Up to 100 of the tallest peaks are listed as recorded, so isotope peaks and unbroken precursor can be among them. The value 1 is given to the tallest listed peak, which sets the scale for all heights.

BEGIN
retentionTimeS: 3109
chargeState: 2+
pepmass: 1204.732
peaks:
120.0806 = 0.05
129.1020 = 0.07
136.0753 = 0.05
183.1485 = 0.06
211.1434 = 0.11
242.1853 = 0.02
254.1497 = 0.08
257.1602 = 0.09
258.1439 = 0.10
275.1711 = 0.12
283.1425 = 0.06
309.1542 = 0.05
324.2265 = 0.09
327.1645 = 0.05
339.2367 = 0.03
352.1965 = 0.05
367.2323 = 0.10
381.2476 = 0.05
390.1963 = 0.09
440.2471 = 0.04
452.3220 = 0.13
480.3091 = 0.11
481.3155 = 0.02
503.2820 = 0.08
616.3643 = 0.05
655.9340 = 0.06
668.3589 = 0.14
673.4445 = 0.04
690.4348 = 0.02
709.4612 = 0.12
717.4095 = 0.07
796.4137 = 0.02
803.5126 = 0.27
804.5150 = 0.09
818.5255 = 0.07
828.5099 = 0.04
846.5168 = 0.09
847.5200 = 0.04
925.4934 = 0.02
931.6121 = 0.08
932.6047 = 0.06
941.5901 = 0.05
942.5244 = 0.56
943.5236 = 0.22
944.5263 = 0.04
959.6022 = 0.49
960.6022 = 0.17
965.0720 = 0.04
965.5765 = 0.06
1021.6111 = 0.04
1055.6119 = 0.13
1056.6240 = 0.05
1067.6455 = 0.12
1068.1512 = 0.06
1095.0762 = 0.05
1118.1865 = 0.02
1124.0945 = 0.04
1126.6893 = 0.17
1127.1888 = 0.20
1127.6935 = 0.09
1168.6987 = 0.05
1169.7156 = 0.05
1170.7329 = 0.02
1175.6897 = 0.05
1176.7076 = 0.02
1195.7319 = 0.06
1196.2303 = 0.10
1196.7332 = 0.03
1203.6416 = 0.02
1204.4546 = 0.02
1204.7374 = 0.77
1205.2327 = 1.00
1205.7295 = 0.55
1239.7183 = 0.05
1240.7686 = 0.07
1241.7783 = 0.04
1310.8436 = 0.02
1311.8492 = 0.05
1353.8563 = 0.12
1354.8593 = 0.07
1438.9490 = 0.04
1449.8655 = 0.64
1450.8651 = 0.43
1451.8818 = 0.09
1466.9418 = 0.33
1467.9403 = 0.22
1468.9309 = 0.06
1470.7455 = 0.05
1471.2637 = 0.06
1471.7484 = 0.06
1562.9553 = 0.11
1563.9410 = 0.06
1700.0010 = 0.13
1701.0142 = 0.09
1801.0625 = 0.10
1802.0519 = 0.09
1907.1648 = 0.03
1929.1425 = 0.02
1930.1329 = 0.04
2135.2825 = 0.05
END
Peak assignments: [(275.1711, "y2"), (390.1963, "y3"), (503.2820, "y4"), (616.3643, "y5"), (717.4095, "y6"), (942.5244, "y8"), (1055.6119, "y9"), (1168.6987, "y10"), (1239.7183, "y11"), (1449.8655, "y13"), (1562.9553, "y14"), (1700.0010, "y15"), (1801.0625, "y16"), (1929.1425, "y17"), (965.0720, "y17^2"), (1021.6111, "y18^2"), (709.4612, "b6"), (846.5168, "b7"), (959.6022, "b8"), (1240.7686, "b11"), (1353.8563, "b12"), (1466.9418, "b13"), (1067.6455, "b19^2"), (129.1020, "y1-H2O"), (257.1602, "y2-H2O"), (258.1439, "y2-NH3"), (925.4934, "y8-NH3"), (828.5099, "b7-H2O"), (941.5901, "b8-H2O"), (818.5255, "a7"), (931.6121, "a8"), (1438.9490, "a13"), (1195.7319, "p-H2O^2"), (1196.2303, "p-NH3^2"), (1204.7374, "p^2"), (183.1485, "internal LP-CO"), (211.1434, "internal LP"), (242.1853, "internal LK"), (309.1542, "internal PQT-H2O"), (324.2265, "internal LPL"), (327.1645, "internal PQT"), (352.1965, "internal THL"), (440.2471, "internal LPQT"), (668.3589, "internal PQTLLD"), (847.5200, "b7 isotope"), (943.5236, "y8 isotope"), (944.5263, "y8 2nd isotope"), (960.6022, "b8 isotope"), (965.5765, "y17^2 isotope"), (1056.6240, "y9 isotope"), (1068.1512, "b19^2 isotope"), (1196.7332, "p-NH3^2 isotope"), (1205.2327, "p^2 isotope"), (1205.7295, "p^2 2nd isotope"), (1241.7783, "b11 isotope"), (1354.8593, "b12 isotope"), (1450.8651, "y13 isotope"), (1467.9403, "b13 isotope"), (1701.0142, "y15 isotope"), (1802.0519, "y16 isotope"), (1930.1329, "y17 isotope")]
Candidates, best first:
1. PRLLKTHLPLALLPQTLLDQK 90%
Modifications: none
Calculated monoisotopic mass: 2407.4679 Da
Share of listed intensity explained: 78%
Bonds covered: 15 of 20
Neutral mass: 2407.449 Da

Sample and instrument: Biological source: Homo sapiens. Fragmentation was carried out by HCD.